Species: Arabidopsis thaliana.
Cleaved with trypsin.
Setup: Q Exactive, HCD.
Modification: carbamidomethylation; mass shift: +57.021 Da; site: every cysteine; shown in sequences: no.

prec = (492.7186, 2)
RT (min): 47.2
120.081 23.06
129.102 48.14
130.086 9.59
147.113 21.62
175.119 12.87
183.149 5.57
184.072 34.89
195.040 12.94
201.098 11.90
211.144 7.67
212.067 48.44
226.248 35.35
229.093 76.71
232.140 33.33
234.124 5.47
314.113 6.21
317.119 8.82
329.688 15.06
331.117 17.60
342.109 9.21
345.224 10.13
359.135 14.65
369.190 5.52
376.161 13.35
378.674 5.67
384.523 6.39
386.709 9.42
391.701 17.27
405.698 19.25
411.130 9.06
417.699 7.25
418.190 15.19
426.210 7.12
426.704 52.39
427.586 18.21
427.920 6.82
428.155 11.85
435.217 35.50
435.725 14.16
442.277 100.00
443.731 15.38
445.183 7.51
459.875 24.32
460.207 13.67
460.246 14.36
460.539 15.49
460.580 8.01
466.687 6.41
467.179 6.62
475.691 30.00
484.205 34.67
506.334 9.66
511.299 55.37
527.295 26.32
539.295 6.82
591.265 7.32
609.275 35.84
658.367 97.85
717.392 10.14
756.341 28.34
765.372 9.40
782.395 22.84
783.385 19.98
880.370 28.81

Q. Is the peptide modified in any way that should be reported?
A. Yes, as follows: phosphorylation on S4.

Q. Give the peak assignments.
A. y4 442.28, y6-H3PO4 658.37, b2 229.09, y5-H3PO4 511.30, b2-NH3 212.07, y5 609.28, parent-NH3^2 484.21, y2 232.14, y6 756.34, F immonium 120.08, parent-H3PO4^2 443.73, y6-H3PO4^2 329.69, b3-NH3 359.14, b3 376.16, y1 175.12, a2 201.10, y3 345.22, y7-H3PO4^2 386.71, PL internal 211.14, b4-H3PO4 445.18, y5-H2O 591.27, y6^2 378.67, PL-CO internal 183.15

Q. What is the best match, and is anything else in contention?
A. NNFS[+79.9663]PLGR (high, 99%)

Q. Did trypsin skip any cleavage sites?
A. None.

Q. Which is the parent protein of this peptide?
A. Putative 1-phosphatidylinositol-3-phosphate 5-kinase FAB1C (FAB1C, Q9SSJ8), residues 196 to 203 (other genes whose proteins hold it: 4).

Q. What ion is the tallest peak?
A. Identity of m/z 442.277: y4 - the last 4 residues (PLGR), charge 1+.

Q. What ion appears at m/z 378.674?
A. That peak, m/z 378.674, is y6^2: the last 6 residues (FSPLGR), charge 2+.